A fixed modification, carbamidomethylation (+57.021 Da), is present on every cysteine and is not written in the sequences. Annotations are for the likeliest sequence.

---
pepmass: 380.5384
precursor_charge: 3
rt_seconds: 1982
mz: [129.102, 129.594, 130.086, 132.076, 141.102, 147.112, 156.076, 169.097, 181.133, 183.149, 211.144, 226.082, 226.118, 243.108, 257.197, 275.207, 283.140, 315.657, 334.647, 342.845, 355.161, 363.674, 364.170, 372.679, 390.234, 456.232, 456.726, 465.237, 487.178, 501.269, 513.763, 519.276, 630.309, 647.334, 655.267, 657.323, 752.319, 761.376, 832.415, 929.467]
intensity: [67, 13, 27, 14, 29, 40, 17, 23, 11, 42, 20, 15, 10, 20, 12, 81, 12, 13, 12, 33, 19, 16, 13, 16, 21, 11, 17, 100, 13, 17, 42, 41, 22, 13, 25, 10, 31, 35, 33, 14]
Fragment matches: 147.112 y1+ | 275.207 y2+ | 390.234 y3+ | 519.276 y4+ | 647.334 y5+ | 761.376 y6+ | 832.415 y7+ | 929.467 y8+ | 465.237 y8++ | 513.763 y9++ | 342.845 y9+++ | 211.144 b2+ | 129.102 y1-H2O+ | 130.086 y1-NH3+ | 257.197 y2-H2O+ | 129.594 y2-NH3++ | 501.269 y4-H2O+ | 630.309 y5-NH3+ | 315.657 y5-NH3++ | 372.679 y6-NH3++ | 456.232 y8-H2O++ | 456.726 y8-NH3++ | 183.149 a2+ | 141.102 int(PA-CO) | 169.097 int(PA) | 243.108 int(NQ) | 283.140 int(PAN) | 487.178 int(NQED) | 655.267 int(PANQED)
Possible sequences:
  LPPANQEDKK (prob. 0.99)
PTMs: none; Chemical formula: C49H82N14O17; Theoretical neutral mass: 1138.5982 Da; Share of listed intensity explained: 84%; Cleavages seen: 9 of 9; Protein match: Nucleoplasmin-2 (NPM2, Q86SE8); Protein positions: 65-74; Taxon: Homo sapiens; Residues the ladder does not order: none

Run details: Source organism: Homo sapiens. The data were collected using HCD fragmentation.